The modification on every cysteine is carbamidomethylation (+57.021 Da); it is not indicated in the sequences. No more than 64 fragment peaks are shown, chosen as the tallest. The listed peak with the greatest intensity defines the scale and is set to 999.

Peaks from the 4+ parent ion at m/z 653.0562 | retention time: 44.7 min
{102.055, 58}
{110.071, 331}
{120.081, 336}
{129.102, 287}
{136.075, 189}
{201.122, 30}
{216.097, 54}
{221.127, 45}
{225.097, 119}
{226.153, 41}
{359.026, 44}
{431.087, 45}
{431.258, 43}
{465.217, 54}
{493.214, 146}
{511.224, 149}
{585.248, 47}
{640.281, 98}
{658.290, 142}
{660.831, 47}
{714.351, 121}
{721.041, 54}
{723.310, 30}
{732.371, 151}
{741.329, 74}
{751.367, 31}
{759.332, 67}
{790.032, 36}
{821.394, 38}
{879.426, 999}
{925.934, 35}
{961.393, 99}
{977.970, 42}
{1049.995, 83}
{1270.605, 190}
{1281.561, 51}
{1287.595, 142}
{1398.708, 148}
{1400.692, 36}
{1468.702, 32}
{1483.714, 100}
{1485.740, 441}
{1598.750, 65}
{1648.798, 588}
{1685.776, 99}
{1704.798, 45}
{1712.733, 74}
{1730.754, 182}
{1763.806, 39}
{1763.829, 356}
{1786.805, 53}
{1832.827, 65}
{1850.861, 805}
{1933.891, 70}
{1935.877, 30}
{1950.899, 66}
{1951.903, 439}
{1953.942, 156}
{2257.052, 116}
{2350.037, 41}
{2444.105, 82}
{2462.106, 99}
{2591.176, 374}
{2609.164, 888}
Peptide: HSQGTFTSDYSKYLDSRRAQDF (confidence 99%)
Elemental formula: C113H165N33O39
Calculated mass: 2608.1942 Da
Error: +0.6 ppm
Bonds covered: 12 of 21
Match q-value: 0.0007
Neutral mass: 2608.196 Da
Assigned peaks:
y10 1270.605
y11 1398.708
y12 1485.740
y13 1648.798
y14 1763.829
y15 1850.861
y15 2+ 925.934
y16 1951.903
y17 2+ 1049.995
y19 2257.052
b2 225.097
b5 511.224
b6 658.290
b7 759.332
b9 961.393
b15 1730.754
b21 2444.105
y12-NH3 1468.702
y15-H2O 1832.827
y16-H2O 1933.891
b5-H2O 493.214
b6-H2O 640.281
b7-H2O 741.329
b15-H2O 1712.733
int(SQ) 216.097
immonium H 110.071
immonium F 120.081
immonium Y 136.075

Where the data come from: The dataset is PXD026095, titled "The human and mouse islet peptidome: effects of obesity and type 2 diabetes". The study covers Homo sapiens and Mus musculus. Undigested sample; no protease applied. Run on Q Exactive.